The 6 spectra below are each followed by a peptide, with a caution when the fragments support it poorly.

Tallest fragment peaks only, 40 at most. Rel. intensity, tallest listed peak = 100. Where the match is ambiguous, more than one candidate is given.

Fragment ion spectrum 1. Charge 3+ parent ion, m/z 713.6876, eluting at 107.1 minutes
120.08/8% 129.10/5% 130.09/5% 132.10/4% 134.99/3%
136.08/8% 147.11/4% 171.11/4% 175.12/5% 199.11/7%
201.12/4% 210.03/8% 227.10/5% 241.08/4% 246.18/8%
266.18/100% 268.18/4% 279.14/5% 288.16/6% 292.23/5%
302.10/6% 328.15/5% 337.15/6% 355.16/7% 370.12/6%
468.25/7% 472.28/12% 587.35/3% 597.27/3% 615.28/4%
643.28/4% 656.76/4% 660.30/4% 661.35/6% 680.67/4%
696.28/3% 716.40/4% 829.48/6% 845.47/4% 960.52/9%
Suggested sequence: TPEVTC[Carbamidomethyl]VVVDVSHEDPEVK - 0.75
Identified fragments:
129.10 → y1-18
130.09 → y1-17
147.11 → y1
171.11 → a2
199.11 → b2
246.18 → y2
328.15 → b3
472.28 → y4

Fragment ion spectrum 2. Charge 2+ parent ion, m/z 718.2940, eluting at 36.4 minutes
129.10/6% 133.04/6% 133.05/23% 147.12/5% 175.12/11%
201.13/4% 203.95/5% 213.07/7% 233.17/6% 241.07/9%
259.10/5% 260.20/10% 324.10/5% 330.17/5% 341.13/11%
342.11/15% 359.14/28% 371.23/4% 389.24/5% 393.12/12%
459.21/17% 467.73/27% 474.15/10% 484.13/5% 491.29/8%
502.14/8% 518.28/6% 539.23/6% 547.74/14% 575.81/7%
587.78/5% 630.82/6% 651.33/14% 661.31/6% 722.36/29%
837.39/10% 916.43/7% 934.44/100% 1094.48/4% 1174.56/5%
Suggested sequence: C[Pyro-carbamidomethyl]PTC[Carbamidomethyl]PDAC[Carbamidomethyl]STKR - 0.75
Identified fragments:
175.12 → y1
213.07 → a2
241.07 → b2
324.10 → b3-18
341.13 → int(PTC[Carbamidomethyl]-18)
342.11 → b3
359.14 → int(PTC[Carbamidomethyl])
459.21 → y8-17^2+
467.73 → y8^2+
474.15 → a4
484.13 → b4-18
491.29 → y4
502.14 → b4
539.23 → y9-17^2+
547.74 → y9^2+
651.33 → y5
722.36 → y6
837.39 → y7
916.43 → y8-18
934.44 → y8
1094.48 → y9

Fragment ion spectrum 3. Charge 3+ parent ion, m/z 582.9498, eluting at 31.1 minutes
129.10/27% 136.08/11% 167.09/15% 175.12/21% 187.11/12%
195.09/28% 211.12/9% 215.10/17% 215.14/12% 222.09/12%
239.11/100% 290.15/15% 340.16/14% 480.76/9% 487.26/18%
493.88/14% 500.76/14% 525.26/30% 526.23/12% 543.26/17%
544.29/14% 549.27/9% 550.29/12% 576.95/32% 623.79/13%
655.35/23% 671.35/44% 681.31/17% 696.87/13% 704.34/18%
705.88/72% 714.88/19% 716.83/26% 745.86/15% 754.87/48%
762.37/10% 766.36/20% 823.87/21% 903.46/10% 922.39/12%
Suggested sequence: THTTALAGRS[Phospho]PSPASGR - 0.85
Explained intensity: 51% | Bonds covered: 6 of 16
Identified fragments:
175.12 → y1
211.12 → a2
239.11 → b2
340.16 → b3
487.26 → y5
549.27 → y16^3+
550.29 → parent-98^3+
576.95 → parent-18^3+
655.35 → y14-98^2+
671.35 → y7
704.34 → y14^2+
705.88 → y15-98^2+
745.86 → y15-18^2+
754.87 → y15^2+

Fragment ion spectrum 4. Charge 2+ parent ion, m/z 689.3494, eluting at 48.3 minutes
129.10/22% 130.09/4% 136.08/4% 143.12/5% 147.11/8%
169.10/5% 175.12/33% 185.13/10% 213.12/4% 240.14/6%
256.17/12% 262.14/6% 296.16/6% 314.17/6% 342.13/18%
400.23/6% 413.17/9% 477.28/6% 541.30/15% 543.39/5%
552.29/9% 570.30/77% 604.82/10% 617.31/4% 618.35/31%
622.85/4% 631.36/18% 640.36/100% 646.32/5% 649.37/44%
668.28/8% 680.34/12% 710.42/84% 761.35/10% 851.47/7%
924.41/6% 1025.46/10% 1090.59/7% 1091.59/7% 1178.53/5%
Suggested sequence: VSGRTS[Phospho]PPLLDR - 0.35
Identified fragments:
169.10 → b2-18
175.12 → y1
400.23 → b4
570.30 → b6-98
640.36 → parent-98^2+
668.28 → b6
680.34 → parent-18^2+
710.42 → y6

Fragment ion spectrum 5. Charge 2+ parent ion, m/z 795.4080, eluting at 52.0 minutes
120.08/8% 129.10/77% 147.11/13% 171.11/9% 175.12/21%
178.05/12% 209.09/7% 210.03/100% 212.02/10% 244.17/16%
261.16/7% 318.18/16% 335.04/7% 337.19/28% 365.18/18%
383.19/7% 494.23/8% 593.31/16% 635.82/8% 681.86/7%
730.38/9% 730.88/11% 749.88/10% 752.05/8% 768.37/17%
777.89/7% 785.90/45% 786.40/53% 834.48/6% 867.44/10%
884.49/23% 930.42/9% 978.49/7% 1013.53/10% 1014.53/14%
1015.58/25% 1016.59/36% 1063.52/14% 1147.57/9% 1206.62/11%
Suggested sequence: EPGVEQDKIFQGNK picked at isotope +1 - 0.99
Explained intensity: 45% | Bonds covered: 8 of 13
Identified fragments:
120.08 → immonium F
129.10 → y1-18
147.11 → y1
209.09 → b2-18
261.16 → y2
318.18 → y3
365.18 → b4-18
383.19 → b4
494.23 → b5-18
593.31 → y5
681.86 → y12^2+
730.38 → y13^2+
730.88 → y13^2+ isotope
785.90 → parent-18^2+
786.40 → parent-18^2+ isotope
834.48 → y7
978.49 → b9-18
1206.62 → y10

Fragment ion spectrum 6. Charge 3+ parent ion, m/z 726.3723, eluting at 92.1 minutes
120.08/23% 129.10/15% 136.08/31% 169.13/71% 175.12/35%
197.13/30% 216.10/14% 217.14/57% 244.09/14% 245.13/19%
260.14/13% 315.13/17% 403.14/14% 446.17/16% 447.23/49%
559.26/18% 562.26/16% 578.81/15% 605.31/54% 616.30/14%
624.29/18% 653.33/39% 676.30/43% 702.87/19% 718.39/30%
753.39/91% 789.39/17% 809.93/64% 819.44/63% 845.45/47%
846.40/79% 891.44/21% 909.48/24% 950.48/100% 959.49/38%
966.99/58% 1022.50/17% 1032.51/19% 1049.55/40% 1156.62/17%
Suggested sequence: unknown

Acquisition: The sample material stems from Homo sapiens. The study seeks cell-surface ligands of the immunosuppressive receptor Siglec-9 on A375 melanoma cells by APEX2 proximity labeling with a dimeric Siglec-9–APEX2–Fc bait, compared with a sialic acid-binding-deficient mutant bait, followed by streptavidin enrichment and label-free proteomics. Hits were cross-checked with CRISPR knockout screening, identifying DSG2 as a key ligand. The protein sample was treated with trypsin for digestion. These are HCD spectra acquired on Q Exactive.